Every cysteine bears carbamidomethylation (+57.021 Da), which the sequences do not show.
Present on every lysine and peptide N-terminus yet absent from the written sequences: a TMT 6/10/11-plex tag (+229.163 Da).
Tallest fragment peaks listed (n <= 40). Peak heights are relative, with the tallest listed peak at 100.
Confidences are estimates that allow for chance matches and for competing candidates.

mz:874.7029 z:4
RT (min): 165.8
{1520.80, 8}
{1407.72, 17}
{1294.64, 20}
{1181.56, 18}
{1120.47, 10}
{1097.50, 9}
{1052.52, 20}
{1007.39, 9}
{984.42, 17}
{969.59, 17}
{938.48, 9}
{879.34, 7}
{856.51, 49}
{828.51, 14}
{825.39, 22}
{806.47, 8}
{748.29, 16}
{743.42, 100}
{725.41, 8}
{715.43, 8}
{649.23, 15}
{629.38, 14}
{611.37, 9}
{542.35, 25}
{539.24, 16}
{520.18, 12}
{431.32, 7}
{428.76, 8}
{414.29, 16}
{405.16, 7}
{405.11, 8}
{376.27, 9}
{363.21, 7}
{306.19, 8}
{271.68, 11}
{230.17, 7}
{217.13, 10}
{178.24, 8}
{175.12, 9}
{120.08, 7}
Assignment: ALQSNILPFCDEVMQLLLENLGNENVHR
ID confidence: very strong, 99%
Elemental formula: C149[13C]4H248N41[15N]O47S2 | Theoretical neutral mass: 3494.7853 Da | Share of listed intensity explained: 76% | Protein: Importin N-terminal domain-containing protein (KPNB1, A0ABI7XTL7) | Stretches of unproven order: A1-L2, P8-Q15, G22-H27
Peak labels: b5 743.42, b6 856.51, b3 542.35, y7 825.39, y9 1052.52, y11 1294.64, y10 1181.56, y12 1407.72, b7 969.59, b2 414.29, internal-PFCDEV 748.29, internal-PFCDE 649.23, b4 629.38, a6 828.51, internal-PFCD 520.18, b4-H2O 611.37, y1 175.12, y8 938.48, b5-H2O 725.41, y13 1520.80, internal-CDE 405.11, a5 715.43, F immonium 120.08, internal-PFC 405.16, intact tag 230.17

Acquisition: The biological material was derived from Felis catus. Recorded for this sample: material: kidney cortex. Cleaved with trypsin. Instrument used: Orbitrap Fusion Lumos.